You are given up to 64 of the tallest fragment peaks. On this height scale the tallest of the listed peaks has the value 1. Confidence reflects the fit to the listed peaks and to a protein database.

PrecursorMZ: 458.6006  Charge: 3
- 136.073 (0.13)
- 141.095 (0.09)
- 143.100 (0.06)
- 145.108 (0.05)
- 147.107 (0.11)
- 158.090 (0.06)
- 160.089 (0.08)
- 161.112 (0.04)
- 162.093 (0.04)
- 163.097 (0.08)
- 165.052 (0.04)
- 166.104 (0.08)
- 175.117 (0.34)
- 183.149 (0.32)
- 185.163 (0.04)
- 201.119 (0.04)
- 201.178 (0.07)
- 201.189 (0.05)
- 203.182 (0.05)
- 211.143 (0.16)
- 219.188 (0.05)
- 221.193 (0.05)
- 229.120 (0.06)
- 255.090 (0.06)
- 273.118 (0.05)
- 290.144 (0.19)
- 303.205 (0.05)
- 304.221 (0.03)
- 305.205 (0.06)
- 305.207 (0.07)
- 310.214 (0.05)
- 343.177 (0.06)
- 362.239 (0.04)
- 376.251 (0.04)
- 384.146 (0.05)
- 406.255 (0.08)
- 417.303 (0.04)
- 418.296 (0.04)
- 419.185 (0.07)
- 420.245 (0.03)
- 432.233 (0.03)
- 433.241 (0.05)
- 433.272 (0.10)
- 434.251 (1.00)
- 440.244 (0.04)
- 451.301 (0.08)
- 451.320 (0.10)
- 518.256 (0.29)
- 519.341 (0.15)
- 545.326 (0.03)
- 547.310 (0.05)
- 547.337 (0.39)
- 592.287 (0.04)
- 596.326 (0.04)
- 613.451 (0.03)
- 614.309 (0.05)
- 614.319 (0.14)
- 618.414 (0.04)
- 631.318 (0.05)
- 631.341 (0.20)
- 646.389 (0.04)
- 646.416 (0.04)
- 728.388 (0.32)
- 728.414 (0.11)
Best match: (+304.21)-ELVPIVEDR (prob. 99%)
Modified residues: an iTRAQ 8-plex tag on the N-terminus
Formula: C54[13C]7H104N15[15N]O19
Error: -5.0 ppm
Bonds covered: 8 of 8
Protein match: Fibrillarin-like rRNA/tRNA 2'-O-methyltransferase (flpA, A0A097QR47)
Protein's organism: Thermococcus eurythermalis
Order not shown by the fragments: none
Fragment assignments:
- 136.073 (0.13) = n/a
- 141.095 (0.09) = n/a
- 143.100 (0.06) = n/a
- 145.108 (0.05) = n/a
- 147.107 (0.11) = n/a
- 158.090 (0.06) = y1-NH3+
- 160.089 (0.08) = n/a
- 161.112 (0.04) = n/a
- 162.093 (0.04) = n/a
- 163.097 (0.08) = n/a
- 165.052 (0.04) = n/a
- 166.104 (0.08) = n/a
- 175.117 (0.34) = y1+
- 183.149 (0.32) = internal-PI-CO
- 185.163 (0.04) = n/a
- 201.119 (0.04) = n/a
- 201.178 (0.07) = n/a
- 201.189 (0.05) = n/a
- 203.182 (0.05) = n/a
- 211.143 (0.16) = internal-PI
- 219.188 (0.05) = n/a
- 221.193 (0.05) = n/a
- 229.120 (0.06) = n/a
- 255.090 (0.06) = n/a
- 273.118 (0.05) = y2-NH3+
- 290.144 (0.19) = y2+
- 303.205 (0.05) = n/a
- 304.221 (0.03) = n/a
- 305.205 (0.06) = n/a
- 305.207 (0.07) = n/a
- 310.214 (0.05) = n/a
- 343.177 (0.06) = n/a
- 362.239 (0.04) = n/a
- 376.251 (0.04) = n/a
- 384.146 (0.05) = n/a
- 406.255 (0.08) = a1+
- 417.303 (0.04) = n/a
- 418.296 (0.04) = n/a
- 419.185 (0.07) = y3+
- 420.245 (0.03) = n/a
- 432.233 (0.03) = n/a
- 433.241 (0.05) = n/a
- 433.272 (0.10) = n/a
- 434.251 (1.00) = b1+
- 440.244 (0.04) = n/a
- 451.301 (0.08) = n/a
- 451.320 (0.10) = n/a
- 518.256 (0.29) = y4+
- 519.341 (0.15) = a2+
- 545.326 (0.03) = n/a
- 547.310 (0.05) = n/a
- 547.337 (0.39) = b2+
- 592.287 (0.04) = n/a
- 596.326 (0.04) = n/a
- 613.451 (0.03) = n/a
- 614.309 (0.05) = n/a
- 614.319 (0.14) = y5-NH3+
- 618.414 (0.04) = a3+
- 631.318 (0.05) = n/a
- 631.341 (0.20) = y5+
- 646.389 (0.04) = n/a
- 646.416 (0.04) = b3+
- 728.388 (0.32) = y6+
- 728.414 (0.11) = n/a

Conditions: Origin (species): Thermococcus eurythermalis. Quantitative proteomics of the hyperthermophilic, piezophilic archaeon Thermococcus eurythermalis A501 under extreme stresses, here high hydrostatic pressure. Cells grown at 40 MPa (at 85°C and 95°C) were compared with the optimal condition (85°C, pH 7, 2.3% NaCl, 10 MPa), using quadruplicate cultures and 8-plex iTRAQ labelling. Sample conditions: strain: A501; material: cells; medium: Thermococcales rich medium; genome: CP008887-CP008888. Peptides were produced with trypsin as the protease. Instrument of acquisition: TripleTOF 5600.